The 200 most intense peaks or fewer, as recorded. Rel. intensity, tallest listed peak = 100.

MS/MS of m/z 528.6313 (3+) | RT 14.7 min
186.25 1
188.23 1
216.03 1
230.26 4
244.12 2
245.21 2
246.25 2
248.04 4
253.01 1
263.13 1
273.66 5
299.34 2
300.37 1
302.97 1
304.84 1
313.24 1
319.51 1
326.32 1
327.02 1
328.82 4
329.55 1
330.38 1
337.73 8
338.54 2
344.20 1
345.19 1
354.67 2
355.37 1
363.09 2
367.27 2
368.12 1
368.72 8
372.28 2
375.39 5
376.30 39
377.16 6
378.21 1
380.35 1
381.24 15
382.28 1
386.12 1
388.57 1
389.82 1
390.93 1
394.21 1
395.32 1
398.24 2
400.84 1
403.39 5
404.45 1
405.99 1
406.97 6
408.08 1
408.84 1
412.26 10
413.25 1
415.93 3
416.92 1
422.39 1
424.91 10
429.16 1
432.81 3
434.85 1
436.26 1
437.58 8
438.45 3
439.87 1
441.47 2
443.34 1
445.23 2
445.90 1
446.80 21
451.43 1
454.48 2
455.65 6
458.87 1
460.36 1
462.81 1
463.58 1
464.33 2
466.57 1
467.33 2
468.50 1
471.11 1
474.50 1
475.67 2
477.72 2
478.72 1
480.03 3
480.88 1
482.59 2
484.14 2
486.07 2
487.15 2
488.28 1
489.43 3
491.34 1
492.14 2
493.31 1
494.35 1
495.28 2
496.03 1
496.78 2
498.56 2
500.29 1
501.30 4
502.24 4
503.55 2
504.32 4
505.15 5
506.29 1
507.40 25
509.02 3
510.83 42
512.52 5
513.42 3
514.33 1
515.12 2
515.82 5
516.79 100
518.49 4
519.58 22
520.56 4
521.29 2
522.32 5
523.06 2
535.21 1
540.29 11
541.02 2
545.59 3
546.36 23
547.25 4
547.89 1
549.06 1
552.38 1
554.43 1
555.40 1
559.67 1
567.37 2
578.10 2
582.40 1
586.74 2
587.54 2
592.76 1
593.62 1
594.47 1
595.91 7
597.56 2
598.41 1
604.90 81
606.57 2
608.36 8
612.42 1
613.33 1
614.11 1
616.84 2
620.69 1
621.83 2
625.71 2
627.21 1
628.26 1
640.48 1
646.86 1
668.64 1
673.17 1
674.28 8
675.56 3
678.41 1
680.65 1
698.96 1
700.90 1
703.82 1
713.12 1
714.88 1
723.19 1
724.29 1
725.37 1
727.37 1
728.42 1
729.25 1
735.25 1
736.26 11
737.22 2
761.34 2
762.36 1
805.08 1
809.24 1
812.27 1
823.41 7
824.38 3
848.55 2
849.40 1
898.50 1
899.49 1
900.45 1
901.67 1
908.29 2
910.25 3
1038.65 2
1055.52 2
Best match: [TMT6plex]-ASGYQSSQK[Acetyl]K[TMT6plex]
Confidence: firm, 99%
Modified residues: a TMT 6/10/11-plex tag on the N-terminus, acetylation on K9 and a TMT 6/10/11-plex tag on K10 | Elemental formula: C63[13C]8H116N16[15N]2O22 | Backbone bonds with an ion: 6 of 9 | Protein: Hepatoma-derived growth factor (HDGF, P51858) | Location: 97-106 | Measured neutral mass: 1582.872 Da
Assigned peaks: 376.30 y1, 546.36 y2, 381.24 y4++, 424.91 y5++, 445.23 b3, 608.36 b4, 736.26 b5, 368.72 b5++, 823.41 b6, 412.26 b6++, 519.58 b8++, 604.90 b9++, 446.80 b7-H2O++, 510.83 b8-H2O++, 377.16 y1 isotope, 547.25 y2 isotope, 737.22 b5 isotope, 824.38 b6 isotope

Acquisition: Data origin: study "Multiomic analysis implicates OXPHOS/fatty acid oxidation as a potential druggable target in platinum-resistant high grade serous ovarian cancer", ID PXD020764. This sample is of Homo sapiens origin. Recorded for this sample: material: cells; health: high grade serous ovarian cancer; extract: acetyl-lysine peptide enrichment (acetylome); multiplexed conditions: cell line pairs (platinum-sensitive and resistant), carboplatin 8 h, 24 h or vehicle, plus bridge channel. Digestion protease: trypsin. Spectra were recorded on Orbitrap Fusion using CID fragmentation. Fragments were measured at unit resolution, so match them within 0.5 m/z.